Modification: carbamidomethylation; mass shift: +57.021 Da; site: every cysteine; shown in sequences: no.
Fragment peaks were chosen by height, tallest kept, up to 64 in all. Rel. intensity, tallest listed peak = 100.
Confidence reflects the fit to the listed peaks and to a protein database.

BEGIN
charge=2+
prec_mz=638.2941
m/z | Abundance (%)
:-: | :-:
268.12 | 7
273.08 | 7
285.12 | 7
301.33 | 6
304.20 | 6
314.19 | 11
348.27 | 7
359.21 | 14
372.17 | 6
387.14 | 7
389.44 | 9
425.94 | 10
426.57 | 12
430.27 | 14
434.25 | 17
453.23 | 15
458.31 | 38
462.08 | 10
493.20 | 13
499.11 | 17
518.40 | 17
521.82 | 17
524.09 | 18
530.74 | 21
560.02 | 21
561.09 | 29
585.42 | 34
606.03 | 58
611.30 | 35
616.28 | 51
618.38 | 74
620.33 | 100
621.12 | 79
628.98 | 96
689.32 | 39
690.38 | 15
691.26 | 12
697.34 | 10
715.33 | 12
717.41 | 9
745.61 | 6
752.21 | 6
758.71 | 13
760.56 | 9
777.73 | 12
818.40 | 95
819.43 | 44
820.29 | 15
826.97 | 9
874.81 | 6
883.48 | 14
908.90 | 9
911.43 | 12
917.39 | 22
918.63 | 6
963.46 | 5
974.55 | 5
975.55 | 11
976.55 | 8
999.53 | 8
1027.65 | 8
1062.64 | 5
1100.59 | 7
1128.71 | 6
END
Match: SGAE(me)VEAGDAAER
Chance of being right: 0.85
Modifications: methylation on E4
Calculated monoisotopic mass: 1274.5739 Da
Share of listed intensity explained: 39%
Bonds covered: 7 of 12
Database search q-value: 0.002
Protein match: Ribonucleoprotein PTB-binding 1 (RAVER1, Q8IY67)
Protein's organism: Homo sapiens
Observed mass: 1274.574 Da
Order taken from the database: S1-A3, D9-A11, E12-R13
Peak assignments: y2 at 304.20; b4 at 359.21; a5 at 430.27; b5 at 458.31; y10++ at 530.74; y6 at 618.38; precursor-H2O++ at 628.98; y7 at 689.32; y7 iso1 at 690.38; b8-H2O at 697.34; b8 at 715.33; y8 at 818.40; y8 iso1 at 819.43; b10-H2O at 883.48; y9 at 917.39

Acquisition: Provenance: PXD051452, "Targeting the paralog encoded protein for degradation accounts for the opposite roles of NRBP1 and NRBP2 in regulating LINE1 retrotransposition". Organism: Homo sapiens. Conditions of this sample: strain: MCF-7; material: cells; extract: immunoprecipitate, in-gel trypsin digest. The sample was digested using trypsin. The fragment scans are low resolution (about ±0.5 m/z).